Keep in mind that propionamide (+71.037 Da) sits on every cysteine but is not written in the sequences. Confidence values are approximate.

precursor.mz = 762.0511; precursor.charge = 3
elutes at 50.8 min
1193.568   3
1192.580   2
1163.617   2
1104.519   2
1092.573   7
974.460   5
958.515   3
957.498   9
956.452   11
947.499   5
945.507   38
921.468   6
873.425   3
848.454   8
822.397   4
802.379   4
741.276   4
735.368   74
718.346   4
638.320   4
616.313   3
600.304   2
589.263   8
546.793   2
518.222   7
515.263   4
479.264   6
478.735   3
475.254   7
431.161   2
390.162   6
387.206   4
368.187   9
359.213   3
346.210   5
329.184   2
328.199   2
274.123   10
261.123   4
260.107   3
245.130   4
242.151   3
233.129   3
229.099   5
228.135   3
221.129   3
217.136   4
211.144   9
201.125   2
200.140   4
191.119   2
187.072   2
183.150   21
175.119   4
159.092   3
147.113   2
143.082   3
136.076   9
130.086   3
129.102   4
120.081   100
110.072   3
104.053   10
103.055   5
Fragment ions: immonium M (104.053) | immonium F (120.081) | y1-H2O (129.102) | y1-NH3 (130.086) | immonium Y (136.076) | b2 (143.082) | y1 (147.113) | int(PI-CO) (183.150) | int(GE) (187.072) | y2-H2O (200.140) | y2-NH3 (201.125) | int(PI) (211.144) | int(FP-CO) (217.136) | int(PY-CO) (233.129) | int(LQ) (242.151) | int(FP) (245.130) | int(PY) (261.123) | b3 (274.123) | y3-H2O (328.199) | y3-NH3 (329.184) | y3 (346.210) | a4 (359.213) | y6 2+ (368.187) | b4 (387.206) | y4 (475.254) | b5 (515.263) | int(PYEQ) (518.222) | y9 2+ (546.793) | int(PYEQA) (589.263) | int(PIPYE) (600.304) | b6 (616.313) | y5 (638.320) | y6-NH3 (718.346) | y6 (735.368) | b8 (802.379) | y7 (848.454) | b9 (873.425) | y8 (945.507) | b10-H2O (956.452) | b10 (974.460) | y9 (1092.573) | b11-NH3 (1104.519) | y10 (1163.617) | b12 (1192.580)
Putative IDs:
1. AAMLQTGEATFAFPIPYEQAK, 99%
PTMs: none
Formula: C105H158N24O31S
Calculated monoisotopic mass: 2283.1246 Da
Bonds covered: 17 of 20
Neutral mass: 2283.131 Da
Residues the ladder does not order: G7-E8, Q19-A20

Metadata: The proteins underwent trypsin digestion. Instrument used: Q Exactive.